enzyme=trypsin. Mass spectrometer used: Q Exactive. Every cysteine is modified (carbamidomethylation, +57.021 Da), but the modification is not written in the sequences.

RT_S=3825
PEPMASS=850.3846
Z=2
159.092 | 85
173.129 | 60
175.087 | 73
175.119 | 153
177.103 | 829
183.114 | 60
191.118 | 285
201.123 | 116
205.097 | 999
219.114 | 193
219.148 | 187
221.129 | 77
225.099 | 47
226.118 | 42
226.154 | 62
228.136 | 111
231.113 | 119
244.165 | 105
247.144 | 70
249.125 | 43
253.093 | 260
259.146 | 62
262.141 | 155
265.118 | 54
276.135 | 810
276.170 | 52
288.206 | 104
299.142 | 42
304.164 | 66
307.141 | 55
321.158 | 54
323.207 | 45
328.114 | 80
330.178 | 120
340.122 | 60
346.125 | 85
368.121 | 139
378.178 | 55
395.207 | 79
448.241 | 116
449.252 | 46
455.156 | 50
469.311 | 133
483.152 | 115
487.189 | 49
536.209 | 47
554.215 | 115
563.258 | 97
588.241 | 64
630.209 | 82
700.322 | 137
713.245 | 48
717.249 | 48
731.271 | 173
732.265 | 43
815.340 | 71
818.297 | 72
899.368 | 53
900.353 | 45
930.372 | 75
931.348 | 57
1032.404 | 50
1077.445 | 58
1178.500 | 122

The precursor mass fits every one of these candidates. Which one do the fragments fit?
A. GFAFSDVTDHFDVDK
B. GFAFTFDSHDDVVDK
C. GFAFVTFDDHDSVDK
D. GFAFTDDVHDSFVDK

Pick C, GFAFVTFDDHDSVDK.

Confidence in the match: confident
Peak identities: 262.141 y2 | 448.241 y4 | 563.258 y5 | 700.322 y6 | 815.340 y7 | 930.372 y8 | 1077.445 y9 | 1178.500 y10 | 205.097 b2 | 276.135 b3 | 177.103 a2 | 173.129 int VT-CO | 183.114 int VT-H2O | 191.118 int FA-CO | 201.123 int VT | 219.114 int FA | 219.148 int FV-CO | 221.129 int TF-CO | 225.099 int DH-CO | 231.113 int TF-H2O | 247.144 int FV | 249.125 int TF | 253.093 int DH | 340.122 int HDS | 368.121 int DDH